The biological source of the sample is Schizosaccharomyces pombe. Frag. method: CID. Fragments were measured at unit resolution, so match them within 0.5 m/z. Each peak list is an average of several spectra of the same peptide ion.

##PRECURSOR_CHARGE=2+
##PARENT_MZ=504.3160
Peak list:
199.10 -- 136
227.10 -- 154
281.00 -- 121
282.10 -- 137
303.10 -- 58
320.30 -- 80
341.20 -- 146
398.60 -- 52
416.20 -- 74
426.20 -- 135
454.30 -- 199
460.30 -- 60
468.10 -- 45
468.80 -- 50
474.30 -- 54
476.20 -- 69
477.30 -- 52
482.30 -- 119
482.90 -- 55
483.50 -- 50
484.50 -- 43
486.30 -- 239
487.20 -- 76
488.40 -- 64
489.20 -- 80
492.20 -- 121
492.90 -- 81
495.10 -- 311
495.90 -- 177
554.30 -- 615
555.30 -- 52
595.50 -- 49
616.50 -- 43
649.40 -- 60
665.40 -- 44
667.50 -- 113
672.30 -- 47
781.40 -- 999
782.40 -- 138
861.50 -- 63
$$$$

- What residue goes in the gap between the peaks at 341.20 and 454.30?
  Subtraction gives 113.10, which matches the residue mass of leucine or isoleucine (L/I) (113.08).

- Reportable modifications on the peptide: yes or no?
  No, there is none to report.

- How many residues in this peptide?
  The peptide has 9 residues.

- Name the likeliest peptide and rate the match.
  LINIPNPVK, probability 99%

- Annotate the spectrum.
  199.10 = a2 | 227.10 = b2 | 341.20 = b3 | 454.30 = b4 | 495.10 = precursor-H2O++ | 554.30 = y5 | 555.30 = y5 isotope | 649.40 = y6-H2O | 665.40 = b6 | 667.50 = y6 | 781.40 = y7 | 782.40 = y7 isotope | 861.50 = b8

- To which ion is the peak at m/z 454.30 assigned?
  Peak at m/z 454.30, assigned b4: the first 4 residues (LINI), charge 1+.

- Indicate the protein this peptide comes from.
  RNA polymerase II-associated protein 1 homolog (SPAC664.03, Q9US06), residues 27 to 35.

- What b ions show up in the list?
  b2, b3, b4, b6 and b8.